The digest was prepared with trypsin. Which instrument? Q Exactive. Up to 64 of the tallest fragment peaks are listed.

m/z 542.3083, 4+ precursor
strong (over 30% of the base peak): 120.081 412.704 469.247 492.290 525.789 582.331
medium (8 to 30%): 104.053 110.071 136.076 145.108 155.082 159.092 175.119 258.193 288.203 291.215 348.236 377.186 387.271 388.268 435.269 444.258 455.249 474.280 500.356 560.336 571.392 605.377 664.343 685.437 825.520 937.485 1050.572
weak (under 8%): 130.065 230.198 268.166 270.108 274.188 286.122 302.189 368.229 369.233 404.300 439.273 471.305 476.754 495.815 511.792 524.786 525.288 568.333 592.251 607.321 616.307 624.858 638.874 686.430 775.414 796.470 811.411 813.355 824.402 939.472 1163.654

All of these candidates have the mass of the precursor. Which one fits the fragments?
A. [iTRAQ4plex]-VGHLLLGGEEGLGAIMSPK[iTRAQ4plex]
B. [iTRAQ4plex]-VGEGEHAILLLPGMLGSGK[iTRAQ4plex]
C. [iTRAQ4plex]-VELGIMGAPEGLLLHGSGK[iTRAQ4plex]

Best fit: B
For the b and y ions, the match counts are 2 for A, 16 for B and 4 for C.

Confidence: very strong, 99%
Peak annotations:
| m/z | ion |
|---|---|
| 104.053 | immonium M |
| 110.071 | immonium H |
| 145.108 | cleaved tag |
| 155.082 | int. PG |
| 268.166 | int. LPG |
| 274.188 | y1-NH3 |
| 286.122 | int. PGM |
| 291.215 | y1 |
| 348.236 | y2 |
| 377.186 | b6 2+ |
| 412.704 | b7 2+ |
| 435.269 | y3 |
| 469.247 | b8 2+ |
| 474.280 | y4-H2O |
| 492.290 | y4 |
| 525.789 | b9 2+ |
| 582.331 | b10 2+ |
| 605.377 | y5 |
| 616.307 | b5 |
| 638.874 | b11 2+ |
| 824.402 | b7 |
| 937.485 | b8 |
| 1050.572 | b9 |
| 1163.654 | b10 |